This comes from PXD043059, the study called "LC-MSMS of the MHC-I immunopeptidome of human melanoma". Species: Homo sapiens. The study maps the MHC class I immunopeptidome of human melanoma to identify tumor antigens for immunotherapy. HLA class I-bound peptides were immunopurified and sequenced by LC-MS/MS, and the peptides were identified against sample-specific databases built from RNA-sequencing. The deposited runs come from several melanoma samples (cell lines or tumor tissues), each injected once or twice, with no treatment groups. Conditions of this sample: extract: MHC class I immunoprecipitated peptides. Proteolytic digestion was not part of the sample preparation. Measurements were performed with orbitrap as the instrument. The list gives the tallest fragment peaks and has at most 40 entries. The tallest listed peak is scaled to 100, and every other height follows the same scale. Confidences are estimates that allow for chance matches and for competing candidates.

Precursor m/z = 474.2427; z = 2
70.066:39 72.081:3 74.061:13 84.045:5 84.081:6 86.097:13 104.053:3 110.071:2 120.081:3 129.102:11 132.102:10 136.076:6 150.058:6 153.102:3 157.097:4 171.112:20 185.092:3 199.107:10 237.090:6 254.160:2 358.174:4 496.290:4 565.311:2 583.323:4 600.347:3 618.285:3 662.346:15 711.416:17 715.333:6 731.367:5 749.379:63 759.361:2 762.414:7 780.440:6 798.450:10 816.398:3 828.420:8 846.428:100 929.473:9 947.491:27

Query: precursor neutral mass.
(m/z − 1.00728) × 2 = 946.471 Da.

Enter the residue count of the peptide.
Residues: 9.

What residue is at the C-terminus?
L/I, leucine or isoleucine.

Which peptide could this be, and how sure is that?
* TPSSREGTL: firm

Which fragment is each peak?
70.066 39 Imm-P
72.081 3 ?
74.061 13 a1
84.045 5 Imm-E-H2O
84.081 6 ?
86.097 13 Imm-L/I
104.053 3 ?
110.071 2 ?
120.081 3 ?
129.102 11 ?
132.102 10 y1
136.076 6 ?
150.058 6 ?
153.102 3 ?
157.097 4 int(PS-CO)
171.112 20 a2
185.092 3 int(PS)
199.107 10 b2
237.090 6 ?
254.160 2 ?
358.174 4 b7^2+
496.290 4 ?
565.311 2 ?
583.323 4 ?
600.347 3 ?
618.285 3 ?
662.346 15 y6
711.416 17 ?
715.333 6 b7
731.367 5 y7-H2O
749.379 63 y7
759.361 2 ?
762.414 7 ?
780.440 6 ?
798.450 10 ?
816.398 3 ?
828.420 8 y8-H2O
846.428 100 y8
929.473 9 ?
947.491 27 ?

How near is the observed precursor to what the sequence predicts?
-1.2 ppm, based on a calculated m/z of 474.2433.

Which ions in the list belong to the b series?
b2 and b7.

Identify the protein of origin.
Receptor tyrosine-protein kinase erbB-3 (ERBB3, P21860), residues 1169 to 1177.